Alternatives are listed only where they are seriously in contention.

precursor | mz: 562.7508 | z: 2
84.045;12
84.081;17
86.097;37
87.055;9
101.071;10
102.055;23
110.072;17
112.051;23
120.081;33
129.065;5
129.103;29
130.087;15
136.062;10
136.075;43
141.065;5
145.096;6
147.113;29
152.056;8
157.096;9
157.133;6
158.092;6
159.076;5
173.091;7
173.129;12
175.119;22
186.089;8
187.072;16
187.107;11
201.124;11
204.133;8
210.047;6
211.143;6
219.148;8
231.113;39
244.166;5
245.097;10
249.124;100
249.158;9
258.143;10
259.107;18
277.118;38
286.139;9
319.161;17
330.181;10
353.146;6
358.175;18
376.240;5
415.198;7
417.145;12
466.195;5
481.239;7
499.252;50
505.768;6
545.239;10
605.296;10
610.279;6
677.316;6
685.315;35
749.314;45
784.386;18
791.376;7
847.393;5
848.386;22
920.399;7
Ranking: {"EFVGEPM(+15.99)GDK": "99%"}
Mods: oxidation on M7
Molecular formula: C48H73N11O18S
Mass error: +1.3 ppm
Species: Caenorhabditis elegans
Marked peaks: 84.05 is immonium E-18, 84.08 is immonium K-17, 102.06 is a1, 120.08 is immonium F, 129.10 is y1-18, 130.09 is y1-17, 147.11 is y1, 249.12 is a2, 259.11 is b2-18, 277.12 is b2, 286.14 is int. VGE, 319.16 is y3, 358.18 is b3-18, 415.20 is b4-18, 417.15 is int. PM(+15.99)GD, 466.20 is y4, 499.25 is y5-64, 545.24 is y5-18, 685.32 is y7-64, 749.31 is y7, 784.39 is y8-64, 848.39 is y8

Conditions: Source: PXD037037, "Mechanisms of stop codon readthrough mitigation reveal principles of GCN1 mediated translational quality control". The study covers Caenorhabditis elegans and Homo sapiens. Cleaved with trypsin. Fragmentation was carried out by HCD, with Q Exactive HF as the instrument.